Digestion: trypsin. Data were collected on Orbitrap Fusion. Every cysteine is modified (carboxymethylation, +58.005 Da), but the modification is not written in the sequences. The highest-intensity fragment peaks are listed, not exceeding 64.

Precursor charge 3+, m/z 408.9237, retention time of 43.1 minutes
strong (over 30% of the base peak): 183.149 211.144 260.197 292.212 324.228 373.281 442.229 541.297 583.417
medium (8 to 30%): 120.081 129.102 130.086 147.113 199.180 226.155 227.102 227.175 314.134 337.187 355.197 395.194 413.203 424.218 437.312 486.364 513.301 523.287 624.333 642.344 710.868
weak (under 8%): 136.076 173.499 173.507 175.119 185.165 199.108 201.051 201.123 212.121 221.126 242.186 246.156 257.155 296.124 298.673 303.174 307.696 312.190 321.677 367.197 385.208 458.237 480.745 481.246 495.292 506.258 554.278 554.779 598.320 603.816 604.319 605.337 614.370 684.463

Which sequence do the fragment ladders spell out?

A neutral mass of 1223.749 Da follows from the precursor at m/z 408.9237 with charge 3+.

y ions, from the C-terminus, starting at water plus a proton (19.018):
y1 147.113: +128.095 = K
y2 260.197: +113.084 = L/I
y3 373.281: +113.084 = L/I
y4 486.364: +113.083 = L/I
y5 583.417: +97.053 = P
y6 684.463: +101.046 = T
Subtract the last y ion from the whole peptide (MH+): 540.29 = an unread stretch

In the b series, reading runs from the N-terminus and begins at a proton (1.007):
b2 226.155: +225.148 = a gap that could be K + P
b3 355.197: +129.042 = E
b4 442.229: +87.032 = S
b5 541.297: +99.068 = V
b6 642.344: +101.047 = T

Partial sequence: (225.148 Da)ESVTPLLLK. Read L as L or I.

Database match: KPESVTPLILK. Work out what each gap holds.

225.148 Da is KP, whose residues add up to 225.148.
Peptide mass: 1223.749 Da (calculated).

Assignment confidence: confident
Peaks accounted for: y1 = 147.113, y2 = 260.197, y3 = 373.281, y4 = 486.364, y5 = 583.417, y5(2+) = 292.212, y6 = 684.463, b2 = 226.155, b3 = 355.197, b4 = 442.229, b5 = 541.297, b6 = 642.344, b6(2+) = 321.677, y1-H2O = 129.102, y1-NH3 = 130.086, y2-H2O = 242.186, b3-H2O = 337.187, b4-H2O = 424.218, b5-H2O = 523.287, b6-H2O = 624.333, a5 = 513.301, int. PL-CO = 183.149, int. TP = 199.108, int. LI-CO = 199.180, int. VT = 201.123, int. PL = 211.144, int. PE = 227.102, int. LI = 227.175, int. PES-H2O = 296.124, int. TPL = 312.190, int. PES = 314.134, int. PLI = 324.228, int. SVTP = 385.208, int. PESV = 413.203, int. PLIL = 437.312